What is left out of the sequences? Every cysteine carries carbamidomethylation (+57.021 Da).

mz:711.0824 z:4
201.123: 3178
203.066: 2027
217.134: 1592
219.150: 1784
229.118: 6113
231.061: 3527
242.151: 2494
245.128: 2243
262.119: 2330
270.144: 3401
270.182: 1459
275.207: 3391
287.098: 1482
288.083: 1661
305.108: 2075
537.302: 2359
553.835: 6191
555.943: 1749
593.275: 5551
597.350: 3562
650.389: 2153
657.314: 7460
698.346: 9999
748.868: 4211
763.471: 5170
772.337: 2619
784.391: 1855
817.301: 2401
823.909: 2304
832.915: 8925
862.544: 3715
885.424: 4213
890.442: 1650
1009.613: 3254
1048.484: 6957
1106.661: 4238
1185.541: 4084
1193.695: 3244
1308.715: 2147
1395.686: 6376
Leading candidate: DN(deam)GCQAGLVFNPATPLHYLDHVMDR - strong
Modifications: deamidation on N2 | Theoretical neutral mass: 2840.3010 Da | Error: -0.2 ppm | Backbone bonds with an ion: 11 of 24 | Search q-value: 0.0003 | Source protein: Ribulose-phosphate 3-epimerase (cbbE2, Q1LIH8) | Species: Cupriavidus metallidurans | Precursor neutral mass: 2840.300 Da
Fragment assignments:
* 657.31 = y5
* 772.34 = y6
* 885.42 = y7
* 1048.48 = y8
* 1185.54 = y9
* 593.28 = y9^2
* 1395.69 = y11
* 698.35 = y11^2
* 748.87 = y12^2
* 784.39 = y13^2
* 832.92 = y14^2
* 231.06 = b2
* 288.08 = b3
* 823.91 = y14-H2O^2
* 203.07 = a2
* 201.12 = internal-LD-CO
* 229.12 = internal-LD
* 242.15 = internal-AGL
* 262.12 = internal-FN
* 270.14 = internal-PAT
* 270.18 = internal-GLV

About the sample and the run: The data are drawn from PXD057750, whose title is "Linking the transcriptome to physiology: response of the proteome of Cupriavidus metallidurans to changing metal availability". The sample was prepared from Cupriavidus metallidurans CH34. The sample: medium: Tris-buffered mineral salt medium with sodium gluconate. Enzyme used for proteolysis: trypsin. The fragmentation method was HCD, and the measurements were made on Orbitrap Exploris 480.